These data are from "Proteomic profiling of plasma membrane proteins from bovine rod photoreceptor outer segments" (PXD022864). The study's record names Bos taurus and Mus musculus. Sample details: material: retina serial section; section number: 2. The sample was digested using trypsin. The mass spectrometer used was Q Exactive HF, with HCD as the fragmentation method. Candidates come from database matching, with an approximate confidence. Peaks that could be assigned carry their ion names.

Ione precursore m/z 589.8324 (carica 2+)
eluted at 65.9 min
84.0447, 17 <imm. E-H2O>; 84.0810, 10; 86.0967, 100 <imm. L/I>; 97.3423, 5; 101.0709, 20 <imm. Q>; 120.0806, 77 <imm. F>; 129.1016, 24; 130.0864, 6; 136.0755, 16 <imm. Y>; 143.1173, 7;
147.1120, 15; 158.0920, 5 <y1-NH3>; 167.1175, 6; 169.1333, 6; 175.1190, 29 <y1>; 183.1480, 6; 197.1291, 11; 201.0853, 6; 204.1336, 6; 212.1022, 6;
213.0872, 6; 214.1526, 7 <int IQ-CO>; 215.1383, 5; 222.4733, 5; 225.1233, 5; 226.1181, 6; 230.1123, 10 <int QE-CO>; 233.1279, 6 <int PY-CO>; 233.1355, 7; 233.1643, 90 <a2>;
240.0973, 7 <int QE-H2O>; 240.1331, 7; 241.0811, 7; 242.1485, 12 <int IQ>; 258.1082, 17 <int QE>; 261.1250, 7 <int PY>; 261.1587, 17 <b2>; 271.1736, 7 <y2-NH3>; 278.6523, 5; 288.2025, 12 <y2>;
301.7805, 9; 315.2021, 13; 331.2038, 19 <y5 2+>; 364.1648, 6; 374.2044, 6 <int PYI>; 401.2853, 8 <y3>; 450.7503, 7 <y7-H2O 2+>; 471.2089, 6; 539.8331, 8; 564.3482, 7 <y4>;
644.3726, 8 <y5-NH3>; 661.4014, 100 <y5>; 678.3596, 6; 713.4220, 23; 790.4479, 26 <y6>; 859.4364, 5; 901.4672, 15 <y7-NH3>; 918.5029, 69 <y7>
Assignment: FIQEPYIIR
Probability: 99%
Calculated mass: 1177.6495 Da
Mass error: +0.6 ppm
Bond coverage: 7 of 8
Protein match: Cadherin-related family member 1 (Cdhr1, Q8VHP6)
Organism: Mus musculus
Residues whose order the peaks leave open: F1-I2